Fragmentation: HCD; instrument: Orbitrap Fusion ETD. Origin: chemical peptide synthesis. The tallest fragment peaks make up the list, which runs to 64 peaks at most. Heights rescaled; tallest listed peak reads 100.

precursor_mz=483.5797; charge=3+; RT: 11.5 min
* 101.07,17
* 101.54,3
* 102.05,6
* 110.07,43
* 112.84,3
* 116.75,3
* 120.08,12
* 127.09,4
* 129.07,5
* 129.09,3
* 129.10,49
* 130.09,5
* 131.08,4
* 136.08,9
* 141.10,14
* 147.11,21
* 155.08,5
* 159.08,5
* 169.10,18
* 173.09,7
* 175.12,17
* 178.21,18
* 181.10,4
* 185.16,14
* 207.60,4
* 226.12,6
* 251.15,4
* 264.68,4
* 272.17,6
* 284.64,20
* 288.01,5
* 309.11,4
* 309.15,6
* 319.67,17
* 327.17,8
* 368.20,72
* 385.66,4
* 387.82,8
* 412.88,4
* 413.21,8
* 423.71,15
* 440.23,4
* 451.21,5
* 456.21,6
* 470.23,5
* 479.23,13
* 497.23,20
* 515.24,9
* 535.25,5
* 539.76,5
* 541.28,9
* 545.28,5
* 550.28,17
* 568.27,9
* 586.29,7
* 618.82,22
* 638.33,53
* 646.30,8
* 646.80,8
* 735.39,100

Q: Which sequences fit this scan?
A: PAASSTAQPPTQHR
Certainty: 0.99

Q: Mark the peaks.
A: 175.12 y_1 +R | 541.28 y_4 +TQH | 638.33 y_5 +P | 319.67 y_5^2 | 735.39 y_6 +P | 368.20 y_6^2 | 169.10 b_2 +PA | 327.17 b_4 +AS | 515.24 b_6 +ST | 586.29 b_7 +A | 423.71 y_7-17^2 | 309.15 b_4-18 | 497.23 b_6-18 | 568.27 b_7-18 | 141.10 a_2 | 131.08 internal AS-28 | 155.08 internal TA-18 | 159.08 internal AS | 173.09 internal TA | 226.12 internal QP | 101.07 Q immonium | 110.07 H immonium

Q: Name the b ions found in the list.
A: b2, b4, b6 and b7.

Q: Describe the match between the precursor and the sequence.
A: The expected m/z is 483.5795, making the error +0.3 ppm.

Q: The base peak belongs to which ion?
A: The annotation at m/z 735.39 is y_6, which stands for the last 6 residues (PPTQHR), charge 1+.